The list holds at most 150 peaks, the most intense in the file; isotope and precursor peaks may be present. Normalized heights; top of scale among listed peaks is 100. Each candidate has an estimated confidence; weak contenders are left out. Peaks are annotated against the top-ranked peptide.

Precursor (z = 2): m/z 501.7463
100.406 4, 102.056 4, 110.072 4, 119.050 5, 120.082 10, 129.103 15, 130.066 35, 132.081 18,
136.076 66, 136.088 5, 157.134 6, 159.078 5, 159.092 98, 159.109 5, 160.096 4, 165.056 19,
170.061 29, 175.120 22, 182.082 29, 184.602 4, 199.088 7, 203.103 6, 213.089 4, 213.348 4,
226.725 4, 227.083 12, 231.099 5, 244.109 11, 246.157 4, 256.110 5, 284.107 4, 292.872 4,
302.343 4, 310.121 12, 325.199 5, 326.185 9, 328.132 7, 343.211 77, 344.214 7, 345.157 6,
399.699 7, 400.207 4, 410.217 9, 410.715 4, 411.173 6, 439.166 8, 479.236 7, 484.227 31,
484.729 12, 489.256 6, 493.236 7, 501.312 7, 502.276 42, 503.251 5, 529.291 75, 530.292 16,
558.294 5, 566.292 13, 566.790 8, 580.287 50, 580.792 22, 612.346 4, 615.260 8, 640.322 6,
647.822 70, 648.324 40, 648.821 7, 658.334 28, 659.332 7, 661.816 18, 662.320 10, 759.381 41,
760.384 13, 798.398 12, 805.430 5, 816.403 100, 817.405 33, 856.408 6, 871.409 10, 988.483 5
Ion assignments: 102.056 is imm(E), 159.078 is GT internal, 159.092 is imm(W), 160.096 is imm(W) isotope, 175.120 is y_1+, 203.103 is TE-CO internal, 213.089 is TE-H2O internal, 231.099 is TE internal, 244.109 is b_2+, 246.157 is y_2+, 325.199 is y_3-H2O+, 326.185 is y_3-NH3+, 343.211 is y_3+, 344.214 is y_3+ isotope, 345.157 is b_3+, 399.699 is y_7-H2O++, 493.236 is p-NH3++, 529.291 is y_4+, 530.292 is y_4+ isotope, 640.322 is y_5-H2O+, 658.334 is y_5+, 659.332 is y_5+ isotope, 759.381 is y_6+, 760.384 is y_6+ isotope, 798.398 is y_7-H2O+, 816.403 is y_7+, 817.405 is y_7+ isotope
Proposed sequence: WGTEWPAR - 0.99
PTMs: none
Formula: C47H63N13O12
Intensity explained: 45%
Protein: Acetyl-coenzyme A synthetase (acsA, A0A1M6ANU2)
Residues whose order the peaks leave open: none

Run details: The biological source of the sample is Desulfofundulus sp. TPOSR. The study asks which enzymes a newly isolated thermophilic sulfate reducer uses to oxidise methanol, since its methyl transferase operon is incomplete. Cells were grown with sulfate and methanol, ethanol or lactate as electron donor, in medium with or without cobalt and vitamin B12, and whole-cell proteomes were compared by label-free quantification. The proteins were cleaved with trypsin. Instrument and fragmentation method: Orbitrap Exploris 480, HCD.